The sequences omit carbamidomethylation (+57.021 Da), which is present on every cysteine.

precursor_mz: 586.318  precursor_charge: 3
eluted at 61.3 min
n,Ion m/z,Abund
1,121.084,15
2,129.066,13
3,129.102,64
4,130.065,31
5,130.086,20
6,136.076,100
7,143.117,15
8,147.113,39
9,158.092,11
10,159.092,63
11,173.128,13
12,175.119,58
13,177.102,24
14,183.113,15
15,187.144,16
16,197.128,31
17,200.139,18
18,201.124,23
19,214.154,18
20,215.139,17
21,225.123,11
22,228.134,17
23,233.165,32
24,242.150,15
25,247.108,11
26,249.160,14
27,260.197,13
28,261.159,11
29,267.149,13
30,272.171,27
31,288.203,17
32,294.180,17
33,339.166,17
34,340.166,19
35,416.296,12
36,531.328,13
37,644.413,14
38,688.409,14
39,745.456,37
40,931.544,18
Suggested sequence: QLNLNNEWTLDKLR
P(correct): 0.99
Competing matches: none close
Theoretical neutral mass: 1755.9268 Da | Share of listed intensity explained: 34% | Taxon: Homo sapiens | Residues whose order the peaks leave open: Q1-L2, N3-E7
Interpreted peaks: y1 at 175.119; y2 at 288.203; y3 at 416.296; y4 at 531.328; y5 at 644.413; y6 at 745.456; y7 at 931.544; b2 at 242.150; y1-NH3 at 158.092; y3-NH3++ at 200.139; b2-NH3 at 225.123; b3-NH3 at 339.166; a2 at 214.154; imm(W) at 159.092

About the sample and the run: Species: Homo sapiens. Experimental condition: strain: VM-CUB-1; material: cultured cells; genotype: empty vector control; health: urothelial carcinoma; medium: DMEM GlutaMAX with 10% fetal calf serum. Proteolysis: trypsin. Spectra were acquired by HCD fragmentation; the instrument was Q Exactive.